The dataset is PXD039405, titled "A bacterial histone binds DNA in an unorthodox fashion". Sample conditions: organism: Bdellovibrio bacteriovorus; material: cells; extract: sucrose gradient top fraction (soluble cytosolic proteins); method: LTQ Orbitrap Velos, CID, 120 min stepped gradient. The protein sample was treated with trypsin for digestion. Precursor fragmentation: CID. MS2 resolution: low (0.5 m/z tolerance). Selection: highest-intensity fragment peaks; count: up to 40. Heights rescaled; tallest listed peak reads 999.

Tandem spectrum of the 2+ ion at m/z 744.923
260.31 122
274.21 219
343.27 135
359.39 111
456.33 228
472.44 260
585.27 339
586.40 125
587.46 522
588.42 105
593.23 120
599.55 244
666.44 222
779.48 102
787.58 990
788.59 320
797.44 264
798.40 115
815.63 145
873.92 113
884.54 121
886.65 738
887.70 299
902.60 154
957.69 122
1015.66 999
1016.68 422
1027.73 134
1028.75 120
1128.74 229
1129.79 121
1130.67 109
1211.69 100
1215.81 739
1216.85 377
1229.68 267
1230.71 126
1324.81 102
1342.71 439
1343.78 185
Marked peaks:
y9 1015.66
y7 787.58
y11 1215.81
y8 886.65
y5 587.46
b12 1342.71
y9 13C 1016.68
y11 13C 1216.85
b5-H2O 585.27
y7 13C 788.59
y8 13C 887.70
b11 1229.68
b7-H2O 797.44
y4 472.44
y11-H2O 2+ 599.55
y10 1128.74
b4-H2O 456.33
b2 274.21
b12 13C 1343.78
b8 902.60
b7 815.63
b3-H2O 343.27
b11 13C 1230.71
b5-H2O 13C 586.40
y2 260.31
y10 13C 1129.79
b8-H2O 884.54
b7-H2O 13C 798.40
y3 359.39
b10 1130.67
y5 13C 588.42
b12-H2O 1324.81
b11-H2O 1211.69
Ranking:
#1 SWSIEVLSDLVLK (99%)
Modified residues: none
Molecular formula: C69H113N15O21
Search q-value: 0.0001
Order not fixed by the main ion series: S1-W2